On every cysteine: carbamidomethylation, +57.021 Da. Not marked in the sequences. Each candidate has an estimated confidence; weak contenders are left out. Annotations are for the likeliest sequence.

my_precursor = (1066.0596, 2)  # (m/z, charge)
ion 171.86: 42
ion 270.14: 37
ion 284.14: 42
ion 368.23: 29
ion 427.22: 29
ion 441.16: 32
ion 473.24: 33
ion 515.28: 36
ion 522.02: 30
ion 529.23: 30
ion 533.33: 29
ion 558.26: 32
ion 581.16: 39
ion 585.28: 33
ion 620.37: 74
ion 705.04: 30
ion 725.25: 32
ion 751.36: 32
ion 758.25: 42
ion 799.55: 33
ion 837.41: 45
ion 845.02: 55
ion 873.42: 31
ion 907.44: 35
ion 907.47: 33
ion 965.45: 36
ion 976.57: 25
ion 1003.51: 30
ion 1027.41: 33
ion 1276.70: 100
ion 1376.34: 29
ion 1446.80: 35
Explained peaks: y5+ = 533.33 | y6+ +S = 620.37 | y12+ = 1276.70 | y14+ +GL = 1446.80 | b5+ = 529.23 | b9-H2O+ = 837.41
Sequence: DIGQDGVGLDLSDILSLTATK
P(correct): 90%
Alternatives: -
Modifications: none | Molecular formula: C91H155N23O35 | Theoretical neutral mass: 2130.1056 Da | Intensity explained: 26% | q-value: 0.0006

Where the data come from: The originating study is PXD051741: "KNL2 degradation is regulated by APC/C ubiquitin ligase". Source organism: Arabidopsis thaliana. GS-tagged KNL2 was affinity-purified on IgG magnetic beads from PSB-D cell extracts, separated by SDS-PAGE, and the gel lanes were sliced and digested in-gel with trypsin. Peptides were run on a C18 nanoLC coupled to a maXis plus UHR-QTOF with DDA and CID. Sample conditions: extract: IgG bead affinity purification, in-gel tryptic digest. enzyme=trypsin. The mass spectrometer used for acquisition was maXis.